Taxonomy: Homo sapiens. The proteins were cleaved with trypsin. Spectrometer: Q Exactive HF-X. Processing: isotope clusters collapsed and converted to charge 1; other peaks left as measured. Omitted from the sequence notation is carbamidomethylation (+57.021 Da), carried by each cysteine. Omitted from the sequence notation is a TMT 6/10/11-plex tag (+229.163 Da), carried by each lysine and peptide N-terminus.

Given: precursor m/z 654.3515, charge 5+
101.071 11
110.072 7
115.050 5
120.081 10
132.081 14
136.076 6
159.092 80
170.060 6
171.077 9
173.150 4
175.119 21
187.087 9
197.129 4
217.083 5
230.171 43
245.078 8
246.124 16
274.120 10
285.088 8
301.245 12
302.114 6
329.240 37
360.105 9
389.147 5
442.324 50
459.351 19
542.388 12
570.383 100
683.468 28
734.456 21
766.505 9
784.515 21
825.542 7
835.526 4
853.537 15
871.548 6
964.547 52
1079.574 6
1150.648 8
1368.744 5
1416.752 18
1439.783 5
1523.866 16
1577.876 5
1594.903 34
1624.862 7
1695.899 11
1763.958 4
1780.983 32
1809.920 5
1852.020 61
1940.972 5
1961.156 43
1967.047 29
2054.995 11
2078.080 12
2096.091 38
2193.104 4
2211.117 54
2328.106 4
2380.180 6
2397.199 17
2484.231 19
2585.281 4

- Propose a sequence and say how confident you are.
  #1 VLQLTSWDEDAWASKDTEAMKR (99%)

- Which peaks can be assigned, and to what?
  570.383 b3; 159.092 immonium W; 1852.020 y12; 2211.117 y15; 964.547 y6; 442.324 b2; 230.171 cleaved tag; 2096.091 y14; 329.240 b1; 1594.903 y10; 1780.983 y11; 1967.047 y13; 683.468 b4; 784.515 b5; 734.456 y4; 175.119 y1; 2484.231 y17; 2397.199 y16; 1523.866 y9; 246.124 int. SW-CO; 853.537 b6-H2O; 2078.080 y14-H2O; 542.388 a3; 301.245 a1; 101.071 immonium Q; 274.120 int. SW; 766.505 b5-H2O; 360.105 int. DED; 245.078 int. DE; 2380.180 y16-NH3; 871.548 b6; 1079.574 y7; 302.114 int. WD; 217.083 int. DT; 389.147 int. SWD; 1577.876 y10-NH3; 2585.281 y18; 1763.958 y11-NH3; 2193.104 y15-H2O

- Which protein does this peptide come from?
  Vinculin (VCL, P18206), residues 247 to 268.

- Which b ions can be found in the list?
  b1, b2, b3, b4, b5 and b6.

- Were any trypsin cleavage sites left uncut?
  n = 2; after K15 and K21.